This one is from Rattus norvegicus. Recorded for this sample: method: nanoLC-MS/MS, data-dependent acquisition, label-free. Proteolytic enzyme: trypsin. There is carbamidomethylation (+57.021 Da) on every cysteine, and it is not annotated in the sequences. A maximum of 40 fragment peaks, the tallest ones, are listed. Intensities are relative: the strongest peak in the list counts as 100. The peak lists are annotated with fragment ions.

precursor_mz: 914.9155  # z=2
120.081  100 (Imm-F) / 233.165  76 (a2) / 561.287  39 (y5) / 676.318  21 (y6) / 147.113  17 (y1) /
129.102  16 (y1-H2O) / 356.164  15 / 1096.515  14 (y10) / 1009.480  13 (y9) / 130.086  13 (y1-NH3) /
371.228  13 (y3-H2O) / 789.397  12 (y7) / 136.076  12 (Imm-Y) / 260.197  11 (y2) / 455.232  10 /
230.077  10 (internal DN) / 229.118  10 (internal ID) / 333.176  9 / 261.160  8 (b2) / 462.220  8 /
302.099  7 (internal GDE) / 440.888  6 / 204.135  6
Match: FIDNDQSGYLDGDELK
Conf.: 99%
Modified residues: none; Monoisotopic mass: 1827.8163 Da; Precursor mass error: +0.1 ppm; Intensity explained: 88%; Bond coverage: 8 of 15; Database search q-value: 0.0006; Taxon: Rattus norvegicus